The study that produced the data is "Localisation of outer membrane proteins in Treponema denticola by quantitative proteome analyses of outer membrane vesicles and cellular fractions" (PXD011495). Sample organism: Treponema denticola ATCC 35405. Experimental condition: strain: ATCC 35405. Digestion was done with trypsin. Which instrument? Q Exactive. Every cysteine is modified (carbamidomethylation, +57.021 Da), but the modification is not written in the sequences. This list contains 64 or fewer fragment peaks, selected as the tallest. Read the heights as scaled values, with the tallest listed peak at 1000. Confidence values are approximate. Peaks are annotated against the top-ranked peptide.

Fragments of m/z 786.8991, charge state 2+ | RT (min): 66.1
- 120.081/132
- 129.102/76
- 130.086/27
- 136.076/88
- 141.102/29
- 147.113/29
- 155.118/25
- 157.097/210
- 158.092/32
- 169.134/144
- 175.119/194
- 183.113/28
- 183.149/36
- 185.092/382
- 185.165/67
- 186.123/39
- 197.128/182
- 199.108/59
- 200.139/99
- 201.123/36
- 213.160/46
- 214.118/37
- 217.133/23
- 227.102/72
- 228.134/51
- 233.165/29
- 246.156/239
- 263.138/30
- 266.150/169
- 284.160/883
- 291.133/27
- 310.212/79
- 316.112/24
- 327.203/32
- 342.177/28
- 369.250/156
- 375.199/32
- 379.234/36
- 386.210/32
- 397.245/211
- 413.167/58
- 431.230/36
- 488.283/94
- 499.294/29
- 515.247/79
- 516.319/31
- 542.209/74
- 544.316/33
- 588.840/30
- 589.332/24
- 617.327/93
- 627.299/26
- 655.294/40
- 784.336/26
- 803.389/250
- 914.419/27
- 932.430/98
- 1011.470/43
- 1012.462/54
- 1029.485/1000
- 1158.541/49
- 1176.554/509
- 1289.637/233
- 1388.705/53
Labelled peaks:
1029.485: y9
284.160: b3
1176.554: y10
185.092: b2
803.389: y7
246.156: y2
1289.637: y11
397.245: b4
157.097: a2
175.119: y1
197.128: internal-PV
266.150: b3-H2O
369.250: a4
169.134: internal-PV-CO
120.081: F immonium
932.430: y8
488.283: y4
617.327: y5
515.247: y9²⁺
310.212: internal-PVI
542.209: internal-PEGEE
227.102: internal-PE
185.165: internal-VI-CO
199.108: internal-PE-CO
413.167: internal-PEGE
1012.462: y9-NH3
1388.705: y12
1158.541: y10-H2O
213.160: internal-VI
1011.470: y9-H2O
655.294: internal-PEGEEI
379.234: b4-H2O
544.316: b5
158.092: y1-NH3
375.199: y3
516.319: a5
914.419: y8-H2O
316.112: internal-EGE
Plausible peptides:
  SPVIFPEGEEIEAR [99%]
Mods: none | Formula: C70H109N17O24 | Calculated mass: 1571.7831 Da | Precursor mass error: +0.3 ppm | Bonds covered: 11 of 13 | Precursor neutral mass: 1571.784 Da